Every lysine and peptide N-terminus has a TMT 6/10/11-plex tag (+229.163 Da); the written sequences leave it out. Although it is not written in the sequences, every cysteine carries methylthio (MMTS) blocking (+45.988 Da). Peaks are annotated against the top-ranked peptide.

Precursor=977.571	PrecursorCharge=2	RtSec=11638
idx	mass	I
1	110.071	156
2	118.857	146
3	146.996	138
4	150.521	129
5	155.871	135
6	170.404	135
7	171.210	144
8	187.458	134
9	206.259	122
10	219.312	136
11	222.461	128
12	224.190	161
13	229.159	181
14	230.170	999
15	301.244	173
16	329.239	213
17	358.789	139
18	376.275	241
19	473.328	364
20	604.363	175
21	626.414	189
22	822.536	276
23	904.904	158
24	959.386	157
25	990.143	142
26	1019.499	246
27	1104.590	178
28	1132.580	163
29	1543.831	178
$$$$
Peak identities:
- y1, 376.275
- y3, 626.414
- y5, 822.536
- b1, 329.239
- b3, 604.363
- b7, 1019.499
- b8, 1132.580
- a1, 301.244
- a8, 1104.590
- Imm-H, 110.071
- tag ion, 230.170
Proposed peptides:
1) VFQADNDLPVHLK, strong, 90%
PTMs: only the fixed ones | Chemical formula: C84[13C]8H146N20[15N]2O24 | Theoretical neutral mass: 1953.1089 Da | Backbone bonds with an ion: 6 of 12 | Source protein: Cytochrome c oxidase subunit 7A1, mitochondrial (COX7A1, G1T4Q4) | Taxon: Oryctolagus cuniculus | Residues whose order the peaks leave open: F2-Q3, A4-D7, P9-V10, H11-L12

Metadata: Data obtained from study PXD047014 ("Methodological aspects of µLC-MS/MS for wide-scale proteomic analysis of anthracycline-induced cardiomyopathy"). The sample material stems from Oryctolagus cuniculus. LV myocardium lysed in SDC/urea, TCEP/MMTS, acetone precipitation, Lys-C/trypsin digestion, TMT 10-plex labelling and pooling, high-pH reversed-phase fractionation, microflow (HALO C18, 1 mm) or nanoflow LC on Q Exactive Plus, positive mode MS2. Recorded for this sample: strain: New Zealand White; material: left ventricular myocardium; tmt channels: daunorubicin-treated and saline control, 3 animals each. Digestion of the proteins employed trypsin. Fragmentation = HCD.